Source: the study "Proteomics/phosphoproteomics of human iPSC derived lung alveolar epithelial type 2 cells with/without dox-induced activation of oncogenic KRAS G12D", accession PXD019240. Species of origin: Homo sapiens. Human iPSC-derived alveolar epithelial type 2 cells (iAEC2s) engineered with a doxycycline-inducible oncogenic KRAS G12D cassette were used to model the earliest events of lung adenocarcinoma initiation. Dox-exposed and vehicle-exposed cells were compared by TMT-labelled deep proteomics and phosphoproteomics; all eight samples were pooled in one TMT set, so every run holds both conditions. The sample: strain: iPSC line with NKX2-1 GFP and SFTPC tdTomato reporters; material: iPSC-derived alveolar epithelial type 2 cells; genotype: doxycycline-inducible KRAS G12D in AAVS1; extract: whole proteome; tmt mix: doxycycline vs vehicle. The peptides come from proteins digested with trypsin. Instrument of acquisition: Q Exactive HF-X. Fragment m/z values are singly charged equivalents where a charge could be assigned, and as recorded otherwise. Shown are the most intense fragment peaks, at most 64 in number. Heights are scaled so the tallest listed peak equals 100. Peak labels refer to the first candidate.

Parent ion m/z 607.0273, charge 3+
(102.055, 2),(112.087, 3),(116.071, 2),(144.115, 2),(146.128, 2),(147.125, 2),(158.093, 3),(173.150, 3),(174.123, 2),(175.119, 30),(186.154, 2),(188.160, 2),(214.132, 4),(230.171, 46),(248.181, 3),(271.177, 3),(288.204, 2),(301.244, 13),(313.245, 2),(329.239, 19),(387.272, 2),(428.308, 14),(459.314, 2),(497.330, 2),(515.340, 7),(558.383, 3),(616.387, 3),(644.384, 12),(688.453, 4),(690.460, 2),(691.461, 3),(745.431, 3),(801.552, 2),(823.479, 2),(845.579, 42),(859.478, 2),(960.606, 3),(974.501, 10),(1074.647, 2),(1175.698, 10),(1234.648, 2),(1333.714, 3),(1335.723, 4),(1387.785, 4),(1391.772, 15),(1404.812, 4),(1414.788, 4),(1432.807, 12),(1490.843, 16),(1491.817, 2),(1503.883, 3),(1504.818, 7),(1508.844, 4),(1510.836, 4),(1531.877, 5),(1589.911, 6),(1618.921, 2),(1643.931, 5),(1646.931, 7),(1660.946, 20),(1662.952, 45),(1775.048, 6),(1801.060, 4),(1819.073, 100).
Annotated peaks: y1 +R 175.12; y2 +L 288.20; y3 +V 387.27; y5 +TK(tmt) 845.58; y6 +D 960.61; y7 +N 1074.65; y8 +T 1175.70; y10 +SE 1391.77; y11 +V 1490.84; b1 +(tmt)-V 329.24; b2 +V 428.31; b3 +S 515.34; b4 +E 644.38; b5 +T 745.43; b6 +N 859.48; b7 +D 974.50; b9 +TK(tmt) 1432.81; b10 +V 1531.88; y1-NH3 158.09; y2-NH3 271.18; b3-H2O 497.33; b9-H2O 1414.79; a1 301.24; a4 616.39; a9 1404.81; a10 1503.88; p 1819.07; int TK(tmt) 459.31; int TK(tmt)V 558.38; imm. E 102.06; imm. R-NH3 112.09; tag ion 230.17
Sequence: (tmt)-VVSETNDTK(tmt)VLR 99%
Explained intensity: 71%; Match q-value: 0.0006; Protein: Keratin, type I cytoskeletal 18 (KRT18, P05783); Position in protein: 418-429; Neutral mass: 1818.060 Da; Residues whose order the peaks leave open: T8-K9